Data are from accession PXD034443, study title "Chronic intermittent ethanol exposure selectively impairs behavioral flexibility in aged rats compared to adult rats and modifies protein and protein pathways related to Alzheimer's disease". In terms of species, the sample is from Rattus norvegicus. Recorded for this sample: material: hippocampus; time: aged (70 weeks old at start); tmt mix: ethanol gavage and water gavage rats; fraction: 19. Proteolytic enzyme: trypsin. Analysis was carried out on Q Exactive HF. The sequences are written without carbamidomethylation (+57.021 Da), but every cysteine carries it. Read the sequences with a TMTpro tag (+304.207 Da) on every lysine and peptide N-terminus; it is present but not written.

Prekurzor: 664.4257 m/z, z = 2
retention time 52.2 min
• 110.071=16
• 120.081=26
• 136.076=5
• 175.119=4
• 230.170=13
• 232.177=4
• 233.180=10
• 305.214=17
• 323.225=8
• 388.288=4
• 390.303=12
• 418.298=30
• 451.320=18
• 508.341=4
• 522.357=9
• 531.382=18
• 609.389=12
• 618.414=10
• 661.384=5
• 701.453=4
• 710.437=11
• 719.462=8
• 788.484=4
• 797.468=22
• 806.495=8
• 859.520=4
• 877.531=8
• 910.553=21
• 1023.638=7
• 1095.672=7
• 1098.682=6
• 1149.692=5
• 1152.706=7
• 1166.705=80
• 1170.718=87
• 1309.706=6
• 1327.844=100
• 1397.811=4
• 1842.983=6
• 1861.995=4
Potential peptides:
#1 LLSTSAK | 99%
PTMs: only the fixed ones
Elemental formula: C47[13C]14H108N10[15N]4O17
Error: +0.0 ppm
Bonds covered: 6 of 6
Precursor neutral mass: 1326.837 Da
Order not fixed by the main ion series: none
Identified fragments: 451.320 = y1, 522.357 = y2, 609.389 = y3, 710.437 = y4, 797.468 = y5, 910.553 = y6, 418.298 = b1, 531.382 = b2, 618.414 = b3, 719.462 = b4, 806.495 = b5, 877.531 = b6, 701.453 = b4-H2O, 788.484 = b5-H2O, 859.520 = b6-H2O, 390.303 = a1, 1327.844 = precursor, 305.214 = whole tag